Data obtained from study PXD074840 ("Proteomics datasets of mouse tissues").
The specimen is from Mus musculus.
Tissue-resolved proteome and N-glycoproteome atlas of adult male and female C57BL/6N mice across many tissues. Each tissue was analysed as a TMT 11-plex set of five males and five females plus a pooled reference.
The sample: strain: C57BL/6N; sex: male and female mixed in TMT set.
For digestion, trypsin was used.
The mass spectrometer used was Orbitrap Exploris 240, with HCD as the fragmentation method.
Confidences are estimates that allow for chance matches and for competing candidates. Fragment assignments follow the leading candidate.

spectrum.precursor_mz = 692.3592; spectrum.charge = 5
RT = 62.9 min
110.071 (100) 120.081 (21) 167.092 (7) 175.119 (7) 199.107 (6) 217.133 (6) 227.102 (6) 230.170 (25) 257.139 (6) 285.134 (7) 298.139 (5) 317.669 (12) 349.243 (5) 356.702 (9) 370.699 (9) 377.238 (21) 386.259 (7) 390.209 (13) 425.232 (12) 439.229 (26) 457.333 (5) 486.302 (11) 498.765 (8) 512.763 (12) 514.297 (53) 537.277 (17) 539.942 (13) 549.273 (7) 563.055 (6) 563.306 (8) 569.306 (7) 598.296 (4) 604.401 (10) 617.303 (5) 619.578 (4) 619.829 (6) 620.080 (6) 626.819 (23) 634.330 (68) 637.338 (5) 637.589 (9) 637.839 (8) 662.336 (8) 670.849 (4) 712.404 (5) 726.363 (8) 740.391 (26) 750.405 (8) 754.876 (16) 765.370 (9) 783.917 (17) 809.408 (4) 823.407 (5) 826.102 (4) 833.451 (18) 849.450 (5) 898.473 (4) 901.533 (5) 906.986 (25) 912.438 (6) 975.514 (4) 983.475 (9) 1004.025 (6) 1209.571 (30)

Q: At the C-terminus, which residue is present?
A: Arginine [R].

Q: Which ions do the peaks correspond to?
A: y(1) +R = 175.119; y(4) +SAG = 390.209; y(5) +F = 537.277; y(6) +P = 634.330; y(6)^2 = 317.669; y(7) +M = 765.370; y(8) +F = 912.438; y(9) +A = 983.475; y(11) +PE = 1209.571; y(12)^2 +K(+229.16) = 783.917; y(13)^2 +V = 833.451; y(14)^2 +F = 906.986; y(15)^2 +H = 975.514; y(16)^2 +G = 1004.025; b(1) +(+229.16)-F = 377.238; b(2) +H = 514.297; b(4) +PE = 740.391; b(4)^2 = 370.699; b(5)^2 +H = 439.229; b(6)^2 +F = 512.763; b(7)^2 +L = 569.306; b(8)^2 +D = 626.819; b(9)^2 +A = 662.336; b(10)^2 +Q = 726.363; b(11)^2 +G = 754.876; b(12)^2 +H = 823.407; b(12)^3 = 549.273; b(13)^3 +F = 598.296; b(15)^3 +VK(+229.16) = 750.405; b(18)^3 +PEA = 849.450; b(19)^3 +F = 898.473; y(6)-17 = 617.303; a(1) = 349.243; a(2) = 486.302; internal-PE-28 = 199.107; internal-PE = 227.102; internal-HF-28 = 257.139; internal-HF = 285.134; internal-PEA = 298.139; internal-VK(+229.16) = 457.333; internal-FVK(+229.16) = 604.401; imm. H = 110.071; imm. F = 120.081; intact tag = 230.170

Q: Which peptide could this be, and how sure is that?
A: (+229.16)-FHPEHFLDAQGHFVK(+229.16)PEAFMPFSAGR
Conf.: very strong
Next best: none

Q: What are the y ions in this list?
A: y1, y4, y5, y6, y7, y8, y9, y11, y12, y13, y14, y15 and y16.